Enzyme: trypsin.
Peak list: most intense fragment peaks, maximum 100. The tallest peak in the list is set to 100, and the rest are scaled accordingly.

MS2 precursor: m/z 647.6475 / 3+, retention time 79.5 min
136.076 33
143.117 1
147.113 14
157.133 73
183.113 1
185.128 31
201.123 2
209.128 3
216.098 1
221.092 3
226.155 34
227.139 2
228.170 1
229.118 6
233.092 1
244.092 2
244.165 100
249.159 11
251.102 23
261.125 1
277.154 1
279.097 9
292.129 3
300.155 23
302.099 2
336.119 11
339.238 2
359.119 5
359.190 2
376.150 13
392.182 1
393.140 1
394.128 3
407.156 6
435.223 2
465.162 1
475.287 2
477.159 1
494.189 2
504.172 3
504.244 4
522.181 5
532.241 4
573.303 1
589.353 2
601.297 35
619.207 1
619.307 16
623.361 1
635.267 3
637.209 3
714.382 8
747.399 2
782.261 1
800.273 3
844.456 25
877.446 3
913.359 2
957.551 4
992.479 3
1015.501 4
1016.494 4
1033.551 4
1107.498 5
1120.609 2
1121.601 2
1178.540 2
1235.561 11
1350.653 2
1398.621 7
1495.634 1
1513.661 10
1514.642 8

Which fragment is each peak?
y1 +K 147.113; y2 +P 244.165; y3 +D 359.190; y5 +PY 619.307; y6 +K 747.399; y7 +P 844.456; y9 +YL 1120.609; y11 +DD 1350.653; b2 +AL 185.128; b3 +D 300.155; y2-H2O 226.155; y2-NH3 227.139; y4-H2O 504.244; y5-H2O 601.297; a2 157.133; int(LD-CO) 201.123; int(YG) 221.092; int(LD) 229.118; int(GAD) 244.092; int(YL-CO) 249.159; int(DY-CO) 251.102; int(PY) 261.125; int(YL) 277.154; int(DY) 279.097; int(YGA) 292.129; int(ADD) 302.099; int(DYG) 336.119; int(LPK) 339.238; int(GADD) 359.119; int(PYD) 376.150; int(LDY) 392.182; int(DYGA) 407.156; int(ADDY) 465.162; immonium Y 136.076

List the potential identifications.
ALDYGADDYLPKPYDPK
Certainty: very high

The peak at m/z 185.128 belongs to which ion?
The peak at m/z 185.128 is the ion b2, which here means the first 2 residues (AL), charge 1+.

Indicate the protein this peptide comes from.
Transcriptional regulatory protein ArsR (arsR, O24973, Helicobacter pylori), residues 90 to 106.

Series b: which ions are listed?
b2 and b3.

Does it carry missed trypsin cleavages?
None present.